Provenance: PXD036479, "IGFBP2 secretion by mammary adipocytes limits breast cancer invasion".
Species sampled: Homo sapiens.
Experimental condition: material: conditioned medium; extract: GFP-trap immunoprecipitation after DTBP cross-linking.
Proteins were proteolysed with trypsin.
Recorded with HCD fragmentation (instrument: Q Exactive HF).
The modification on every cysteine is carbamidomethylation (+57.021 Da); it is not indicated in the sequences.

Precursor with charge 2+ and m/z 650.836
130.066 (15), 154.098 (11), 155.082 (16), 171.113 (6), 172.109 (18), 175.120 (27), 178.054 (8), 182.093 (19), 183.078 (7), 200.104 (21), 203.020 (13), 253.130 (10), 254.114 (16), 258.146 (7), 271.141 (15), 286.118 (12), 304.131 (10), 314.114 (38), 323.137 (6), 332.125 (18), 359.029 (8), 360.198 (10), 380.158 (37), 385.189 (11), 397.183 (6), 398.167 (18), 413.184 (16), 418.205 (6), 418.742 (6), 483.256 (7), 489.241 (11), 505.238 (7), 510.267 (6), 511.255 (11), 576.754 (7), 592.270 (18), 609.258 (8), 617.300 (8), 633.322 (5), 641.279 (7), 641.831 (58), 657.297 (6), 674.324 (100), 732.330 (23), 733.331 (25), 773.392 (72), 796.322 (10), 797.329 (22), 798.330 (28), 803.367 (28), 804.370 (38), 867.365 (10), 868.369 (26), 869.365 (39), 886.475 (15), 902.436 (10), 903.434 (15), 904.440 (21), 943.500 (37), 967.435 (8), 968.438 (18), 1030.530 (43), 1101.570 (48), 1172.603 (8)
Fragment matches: 175.120: y1+ +R | 360.198: y3+ +NA | 489.241: y4+ +E | 617.300: y5+ +Q | 674.324: y6+ +G | 773.392: y7+ +V | 886.475: y8+ +L | 943.500: y9+ +G | 1030.530: y10+ +S | 1101.570: y11+ +A | 1172.603: y12+ +A | 200.104: b2+ +QA | 271.141: b3+ +A | 657.297: y6-NH3+ | 182.093: b2-H2O+ | 183.078: b2-NH3+ | 253.130: b3-H2O+ | 254.114: b3-NH3+ | 397.183: b5-H2O+ | 398.167: b5-NH3+ | 510.267: b6-H2O+ | 511.255: b6-NH3+ | 172.109: a2+ | 641.831: parent-H2O++ | 171.113: internal GL | 258.146: internal SGL
Likeliest peptide: QAASGLVGQENAR, probability 99%
Modified residues: none
Molecular formula: C52H89N19O20
Intensity explained: 50%
From protein: RuvB-like 1 (RUVBL1, Q9Y265)
Observed mass: 1299.657 Da
Residues the ladder does not order: N11-A12